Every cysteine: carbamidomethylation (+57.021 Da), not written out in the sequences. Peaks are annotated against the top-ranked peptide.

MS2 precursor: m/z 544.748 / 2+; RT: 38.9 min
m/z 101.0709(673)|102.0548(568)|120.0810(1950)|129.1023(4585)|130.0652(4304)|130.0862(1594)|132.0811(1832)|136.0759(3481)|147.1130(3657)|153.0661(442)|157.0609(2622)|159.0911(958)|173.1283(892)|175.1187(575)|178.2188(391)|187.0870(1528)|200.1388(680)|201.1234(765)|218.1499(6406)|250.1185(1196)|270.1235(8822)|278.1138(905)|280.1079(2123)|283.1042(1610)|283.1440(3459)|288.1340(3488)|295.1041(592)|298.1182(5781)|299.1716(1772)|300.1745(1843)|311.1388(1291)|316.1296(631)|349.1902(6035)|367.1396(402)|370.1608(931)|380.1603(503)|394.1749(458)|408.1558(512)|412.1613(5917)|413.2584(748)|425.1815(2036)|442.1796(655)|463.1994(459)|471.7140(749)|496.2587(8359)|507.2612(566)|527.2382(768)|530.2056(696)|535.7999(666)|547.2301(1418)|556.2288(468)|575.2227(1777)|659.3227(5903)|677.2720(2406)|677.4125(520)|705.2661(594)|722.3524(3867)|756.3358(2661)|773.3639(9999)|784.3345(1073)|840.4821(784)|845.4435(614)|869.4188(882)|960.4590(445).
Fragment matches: 147.1130: y1 +K | 218.1499: y2 +A | 349.1902: y3 +M | 496.2587: y4 +F | 659.3227: y5 +Y | 773.3639: y6 +N | 316.1296: b2 +EW | 129.1023: y1-H2O | 130.0862: y1-NH3 | 200.1388: y2-H2O | 201.1234: y2-NH3 | 756.3358: y6-NH3 | 471.7140: y7-NH3 2+ | 298.1182: b2-H2O | 412.1613: b3-H2O | 575.2227: b4-H2O | 102.0548: a1 | 288.1340: a2 | 250.1185: internal-NY-CO | 278.1138: internal-NY | 283.1440: internal-YF-CO | 311.1388: internal-YF | 425.1815: internal-NYF | 442.1796: internal-YFM | 556.2288: internal-NYFM | 120.0810: imm(F) | 136.0759: imm(Y) | 159.0911: imm(W)
Call: EWNYFMAK (prob. 99%)
Formula: C52H69N11O13S
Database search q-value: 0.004
Order not fixed by the main ion series: E1-W2

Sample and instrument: Sample details: run type: standard; material: synthetic tryptic peptide pool. Measured on Orbitrap Fusion ETD (HCD). Origin: chemical peptide synthesis.